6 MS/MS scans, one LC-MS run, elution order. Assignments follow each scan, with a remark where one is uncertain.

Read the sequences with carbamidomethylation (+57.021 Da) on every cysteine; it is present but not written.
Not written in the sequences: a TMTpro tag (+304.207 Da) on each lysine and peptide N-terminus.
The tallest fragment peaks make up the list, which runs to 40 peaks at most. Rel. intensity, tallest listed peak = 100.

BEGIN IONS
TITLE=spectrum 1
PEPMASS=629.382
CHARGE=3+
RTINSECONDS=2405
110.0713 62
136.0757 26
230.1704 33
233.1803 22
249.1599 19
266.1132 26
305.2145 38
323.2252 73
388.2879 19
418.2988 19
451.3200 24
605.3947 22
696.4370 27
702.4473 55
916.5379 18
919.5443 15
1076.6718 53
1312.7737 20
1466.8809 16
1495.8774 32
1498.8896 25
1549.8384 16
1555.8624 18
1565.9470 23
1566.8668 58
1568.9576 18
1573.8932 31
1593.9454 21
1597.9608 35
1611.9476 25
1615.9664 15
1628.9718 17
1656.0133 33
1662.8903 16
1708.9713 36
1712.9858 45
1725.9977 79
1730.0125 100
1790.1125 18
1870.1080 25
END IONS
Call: no confident match

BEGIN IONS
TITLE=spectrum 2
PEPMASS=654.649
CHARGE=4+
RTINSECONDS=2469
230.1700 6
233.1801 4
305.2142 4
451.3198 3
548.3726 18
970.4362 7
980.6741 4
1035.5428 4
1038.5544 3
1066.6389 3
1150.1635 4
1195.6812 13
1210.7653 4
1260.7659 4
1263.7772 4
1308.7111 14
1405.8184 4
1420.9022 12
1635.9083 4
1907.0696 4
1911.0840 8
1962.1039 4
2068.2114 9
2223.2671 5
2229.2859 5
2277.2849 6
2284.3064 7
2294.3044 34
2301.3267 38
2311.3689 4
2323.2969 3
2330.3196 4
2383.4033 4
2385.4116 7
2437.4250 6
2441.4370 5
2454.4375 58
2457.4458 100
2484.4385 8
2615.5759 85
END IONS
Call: AEEKEPLTEKPK [highly likely, 90%]
Intensity explained: 31%; Backbone bonds with an ion: 6 of 11
Ions assigned: 305.2142 tag ion; 451.3198 y1; 548.3726 y2; 980.6741 y3; 1066.6389 b4; 1195.6812 b5; 1210.7653 y5; 1405.8184 b7; 1420.9022 y7; 1635.9083 b9; 2068.2114 b10; 2615.5759 prec

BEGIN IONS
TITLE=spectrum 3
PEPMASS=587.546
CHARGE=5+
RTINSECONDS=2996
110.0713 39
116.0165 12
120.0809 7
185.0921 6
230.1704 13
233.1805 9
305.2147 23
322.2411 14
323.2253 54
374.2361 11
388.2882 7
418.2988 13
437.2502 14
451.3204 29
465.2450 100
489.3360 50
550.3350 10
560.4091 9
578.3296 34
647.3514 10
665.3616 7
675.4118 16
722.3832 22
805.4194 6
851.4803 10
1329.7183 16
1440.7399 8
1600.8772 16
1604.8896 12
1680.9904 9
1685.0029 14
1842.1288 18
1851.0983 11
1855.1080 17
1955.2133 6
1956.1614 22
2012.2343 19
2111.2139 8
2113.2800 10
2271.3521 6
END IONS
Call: no reliable match

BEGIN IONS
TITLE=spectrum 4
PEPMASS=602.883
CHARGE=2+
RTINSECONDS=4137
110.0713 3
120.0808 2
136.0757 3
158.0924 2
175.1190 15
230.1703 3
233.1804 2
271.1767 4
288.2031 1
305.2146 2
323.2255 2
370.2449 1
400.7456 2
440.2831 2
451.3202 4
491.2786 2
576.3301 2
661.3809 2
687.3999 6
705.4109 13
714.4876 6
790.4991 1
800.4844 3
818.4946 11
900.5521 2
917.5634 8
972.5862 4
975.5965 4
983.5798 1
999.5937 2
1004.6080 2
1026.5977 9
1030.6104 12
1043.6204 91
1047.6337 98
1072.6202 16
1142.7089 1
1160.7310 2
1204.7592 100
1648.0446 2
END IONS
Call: GELTIVLR [almost certain, 99%]
Intensity explained: 39%; Backbone bonds with an ion: 5 of 7
Ions assigned: 158.0924 y1-17; 175.1190 y1; 271.1767 y2-17; 288.2031 y2; 305.2146 tag ion; 370.2449 y3-17; 491.2786 b2; 687.3999 b4-18; 705.4109 b4; 714.4876 y6; 790.4991 a5; 800.4844 b5-18; 818.4946 b5; 917.5634 b6; 1204.7592 prec

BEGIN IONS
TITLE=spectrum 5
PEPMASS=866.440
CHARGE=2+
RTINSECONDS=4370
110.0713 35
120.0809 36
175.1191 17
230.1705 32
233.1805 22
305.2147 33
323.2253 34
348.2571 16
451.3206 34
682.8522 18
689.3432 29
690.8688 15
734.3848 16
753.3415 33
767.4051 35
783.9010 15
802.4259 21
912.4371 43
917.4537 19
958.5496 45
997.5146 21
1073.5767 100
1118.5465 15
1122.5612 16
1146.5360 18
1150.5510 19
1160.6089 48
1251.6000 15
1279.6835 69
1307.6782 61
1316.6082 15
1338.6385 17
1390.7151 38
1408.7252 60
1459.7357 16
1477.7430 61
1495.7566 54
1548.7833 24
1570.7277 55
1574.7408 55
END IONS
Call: unknown

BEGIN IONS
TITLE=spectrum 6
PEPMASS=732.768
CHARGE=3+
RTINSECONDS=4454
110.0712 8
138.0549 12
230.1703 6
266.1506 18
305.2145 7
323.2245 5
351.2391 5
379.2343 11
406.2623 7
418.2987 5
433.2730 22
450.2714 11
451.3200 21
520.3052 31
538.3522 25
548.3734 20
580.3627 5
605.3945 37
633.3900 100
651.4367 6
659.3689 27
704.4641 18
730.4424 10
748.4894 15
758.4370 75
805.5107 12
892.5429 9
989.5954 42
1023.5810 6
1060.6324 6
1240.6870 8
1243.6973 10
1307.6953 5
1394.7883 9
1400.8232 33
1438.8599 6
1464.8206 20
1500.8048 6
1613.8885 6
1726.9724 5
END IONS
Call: QPEVPPALAPSGPLSK [almost certain, 99%]
Intensity explained: 48%; Backbone bonds with an ion: 12 of 15
Ions assigned: 266.1506 int(PPA); 305.2145 tag ion; 379.2343 int(PPAL); 433.2730 b1; 450.2714 int(PPALA); 451.3200 y1; 538.3522 y2; 651.4367 y3; 659.3689 b3; 730.4424 a4; 748.4894 y4; 758.4370 b4; 805.5107 y5; 892.5429 y6; 989.5954 y7; 1023.5810 b7; 1060.6324 y8; 1438.8599 y12

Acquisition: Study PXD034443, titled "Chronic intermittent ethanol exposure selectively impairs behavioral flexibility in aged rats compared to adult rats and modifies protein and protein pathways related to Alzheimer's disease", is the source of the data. Sample organism: Rattus norvegicus. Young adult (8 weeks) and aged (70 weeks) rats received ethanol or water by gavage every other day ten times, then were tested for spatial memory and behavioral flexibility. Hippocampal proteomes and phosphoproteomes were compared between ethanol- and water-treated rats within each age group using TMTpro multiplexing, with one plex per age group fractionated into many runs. Experimental condition: material: hippocampus; time: aged (70 weeks old at start); tmt mix: ethanol gavage and water gavage rats; fraction: 6. The protein sample was treated with trypsin for digestion. The data come from Q Exactive HF.